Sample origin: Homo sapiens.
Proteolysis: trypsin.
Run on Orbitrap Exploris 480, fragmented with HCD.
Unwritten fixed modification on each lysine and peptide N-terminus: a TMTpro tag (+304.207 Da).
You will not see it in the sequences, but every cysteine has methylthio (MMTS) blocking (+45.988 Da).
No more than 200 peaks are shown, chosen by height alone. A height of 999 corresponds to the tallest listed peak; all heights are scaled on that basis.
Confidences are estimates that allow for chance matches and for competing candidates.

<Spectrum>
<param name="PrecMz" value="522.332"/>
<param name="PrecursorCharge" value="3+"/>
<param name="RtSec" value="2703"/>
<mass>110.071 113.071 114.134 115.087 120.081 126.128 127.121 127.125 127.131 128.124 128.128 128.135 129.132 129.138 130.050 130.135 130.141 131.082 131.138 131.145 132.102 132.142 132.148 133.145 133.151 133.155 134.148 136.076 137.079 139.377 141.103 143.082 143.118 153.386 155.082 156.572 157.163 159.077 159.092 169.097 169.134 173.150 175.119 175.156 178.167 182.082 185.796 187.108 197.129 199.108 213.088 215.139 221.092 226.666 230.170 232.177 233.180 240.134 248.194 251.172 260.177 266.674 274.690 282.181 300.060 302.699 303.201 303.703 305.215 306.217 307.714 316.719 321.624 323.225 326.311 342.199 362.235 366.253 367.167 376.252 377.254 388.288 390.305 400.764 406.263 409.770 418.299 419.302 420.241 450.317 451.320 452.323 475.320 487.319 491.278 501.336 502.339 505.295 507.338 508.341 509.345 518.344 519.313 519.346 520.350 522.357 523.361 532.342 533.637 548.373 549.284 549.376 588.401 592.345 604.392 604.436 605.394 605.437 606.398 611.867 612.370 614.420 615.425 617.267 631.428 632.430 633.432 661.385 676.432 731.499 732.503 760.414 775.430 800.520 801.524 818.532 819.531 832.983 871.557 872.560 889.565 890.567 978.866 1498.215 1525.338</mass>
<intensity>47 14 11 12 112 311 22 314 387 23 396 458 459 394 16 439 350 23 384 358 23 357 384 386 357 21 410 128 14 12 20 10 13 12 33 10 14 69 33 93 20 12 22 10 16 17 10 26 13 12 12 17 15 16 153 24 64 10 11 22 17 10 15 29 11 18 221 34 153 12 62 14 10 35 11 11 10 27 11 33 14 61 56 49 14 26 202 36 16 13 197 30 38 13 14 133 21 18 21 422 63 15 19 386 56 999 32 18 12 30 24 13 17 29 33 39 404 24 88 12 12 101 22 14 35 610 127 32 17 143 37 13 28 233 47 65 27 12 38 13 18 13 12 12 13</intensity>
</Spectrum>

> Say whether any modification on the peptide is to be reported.
None.

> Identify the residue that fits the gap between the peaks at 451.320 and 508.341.
A gap of 57.021 fits glycine (G), residue mass 57.021.

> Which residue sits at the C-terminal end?
Lysine [K].

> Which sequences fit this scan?
ITLVSAAPGK 0.99

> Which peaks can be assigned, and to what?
{"451.320": "y1", "508.341": "y2", "605.394": "y3", "303.201": "y3^2+", "676.432": "y4", "418.299": "b1", "519.346": "b2", "632.430": "b3", "731.499": "b4", "818.532": "b5", "889.565": "b6", "501.336": "b2-H2O", "614.420": "b3-H2O", "800.520": "b5-H2O", "871.557": "b6-H2O", "390.305": "a1", "604.436": "a3", "115.087": "int. AA-CO", "131.082": "int. SA-CO", "141.103": "int. AP-CO", "143.082": "int. AA", "155.082": "int. PG", "159.077": "int. SA", "169.097": "int. AP", "187.108": "int. VS", "197.129": "int. TL-H2O", "215.139": "int. TL", "240.134": "int. AAP", "305.215": "tag ion", "126.128": "reporter ion", "127.121": "reporter ion", "127.125": "reporter ion", "127.131": "reporter ion", "128.124": "reporter ion", "128.128": "reporter ion", "128.135": "reporter ion", "129.132": "reporter ion", "129.138": "reporter ion", "130.135": "reporter ion", "130.141": "reporter ion", "131.138": "reporter ion", "131.145": "reporter ion", "132.142": "reporter ion", "132.148": "reporter ion", "133.145": "reporter ion", "133.151": "reporter ion", "133.155": "reporter ion", "134.148": "reporter ion", "303.703": "y3^2+ 13C", "306.217": "tag ion 13C", "419.302": "b1 13C", "452.323": "y1 13C", "502.339": "b2-H2O 13C", "509.345": "y2 13C", "520.350": "b2 13C", "605.437": "a3 13C", "606.398": "y3 13C", "615.425": "b3-H2O 13C", "633.432": "b3 13C", "732.503": "b4 13C", "801.524": "b5-H2O 13C", "819.531": "b5 13C", "872.560": "b6-H2O 13C", "890.567": "b6 13C"}

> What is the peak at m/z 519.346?
The annotation at m/z 519.346 is b2, which stands for the first 2 residues (IT), charge 1+.

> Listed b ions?
b1, b2, b3, b4, b5 and b6.

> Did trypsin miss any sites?
The peptide contains none.